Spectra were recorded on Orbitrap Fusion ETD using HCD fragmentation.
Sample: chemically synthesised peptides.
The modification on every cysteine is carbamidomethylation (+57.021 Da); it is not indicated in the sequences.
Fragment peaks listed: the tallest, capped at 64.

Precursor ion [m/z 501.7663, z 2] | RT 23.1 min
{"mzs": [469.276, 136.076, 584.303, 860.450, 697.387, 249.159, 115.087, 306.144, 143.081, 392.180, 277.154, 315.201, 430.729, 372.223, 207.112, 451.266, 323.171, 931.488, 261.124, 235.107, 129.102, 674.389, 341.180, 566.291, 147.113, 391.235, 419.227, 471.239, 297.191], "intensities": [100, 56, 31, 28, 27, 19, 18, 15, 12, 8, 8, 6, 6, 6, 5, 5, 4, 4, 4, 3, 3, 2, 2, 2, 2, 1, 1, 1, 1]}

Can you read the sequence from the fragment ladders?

The precursor at m/z 501.7663 with charge 2+ has a neutral mass of 1001.518 Da.

The y ions, taken from the C-terminus, build up from water plus a proton (19.018):
y1 147.113: +128.095 = K
y3 315.201: +168.088 = maybe A + P; order not shown
y4 372.223: +57.022 = G
y5 469.276: +97.053 = P
y6 584.303: +115.027 = D
y7 697.387: +113.084 = L/I
y8 860.450: +163.063 = Y
y9 931.488: +71.038 = A
Interval from the last y ion to the full peptide (MH+): 71.04 = A

Series: b; read from: N-terminus; start: a proton (1.007):
b2 143.081: +142.074 = tentatively A + A
b3 306.144: +163.063 = Y
b4 419.227: +113.083 = L/I

Combined: AAYLDPG<gap 168.088>K. These steps give only the mass of each gap. Leu and Ile weigh the same, so both are written L.

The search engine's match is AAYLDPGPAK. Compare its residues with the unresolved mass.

168.088 Da is PA, whose residues add up to 168.090.
Whole peptide: calculated 1001.518 Da, measured 1001.518.

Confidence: very strong, 99%
What each peak is: a2+ 115.087; y1-H2O+ 129.102; Imm-Y 136.076; b2+ 143.081; y1+ 147.113; internal AY-CO 207.112; internal AY 235.107; internal YL-CO 249.159; internal YL 277.154; y3-H2O+ 297.191; b3+ 306.144; y3+ 315.201; internal PGPA 323.171; y4+ 372.223; a4+ 391.235; internal YLD 392.180; b4+ 419.227; y8++ 430.729; y5+ 469.276; y6-H2O+ 566.291; y6+ 584.303; y7+ 697.387; y8+ 860.450; y9+ 931.488